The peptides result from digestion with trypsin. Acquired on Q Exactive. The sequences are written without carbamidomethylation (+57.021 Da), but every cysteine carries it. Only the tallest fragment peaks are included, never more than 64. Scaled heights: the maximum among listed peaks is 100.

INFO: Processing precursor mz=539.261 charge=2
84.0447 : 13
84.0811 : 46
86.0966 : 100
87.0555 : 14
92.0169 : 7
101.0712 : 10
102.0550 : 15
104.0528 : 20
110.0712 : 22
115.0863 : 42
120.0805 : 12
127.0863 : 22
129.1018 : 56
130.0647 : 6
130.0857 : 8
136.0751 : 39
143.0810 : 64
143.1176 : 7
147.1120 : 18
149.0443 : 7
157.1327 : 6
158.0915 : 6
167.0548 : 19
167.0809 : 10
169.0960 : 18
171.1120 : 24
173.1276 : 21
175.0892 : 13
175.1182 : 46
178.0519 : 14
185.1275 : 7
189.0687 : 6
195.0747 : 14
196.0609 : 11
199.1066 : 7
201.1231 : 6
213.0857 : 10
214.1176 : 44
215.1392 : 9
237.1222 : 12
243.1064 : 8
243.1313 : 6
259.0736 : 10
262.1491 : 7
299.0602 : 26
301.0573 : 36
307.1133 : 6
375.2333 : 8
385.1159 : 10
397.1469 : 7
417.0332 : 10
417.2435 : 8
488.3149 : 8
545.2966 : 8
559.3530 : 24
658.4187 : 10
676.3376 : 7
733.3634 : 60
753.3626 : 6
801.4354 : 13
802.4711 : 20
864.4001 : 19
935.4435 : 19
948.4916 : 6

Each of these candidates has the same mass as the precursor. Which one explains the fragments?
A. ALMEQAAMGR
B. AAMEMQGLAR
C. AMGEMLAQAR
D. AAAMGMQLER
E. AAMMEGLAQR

Candidate D. Match counts for b and y ions: 2 for A, 3 for B, 1 for C, 9 for D and 3 for E.

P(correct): 0.99
Fragment ions:
imm(E-H2O)	84.0447
imm(L/I)	86.0966
imm(Q)	101.0712
imm(E)	102.0550
imm(M)	104.0528
a2	115.0863
b2	143.0810
y1-NH3	158.0915
y1	175.1182
b3	214.1176
y3	417.2435
y4	545.2966
y5	676.3376
y6	733.3634
y7	864.4001
y8	935.4435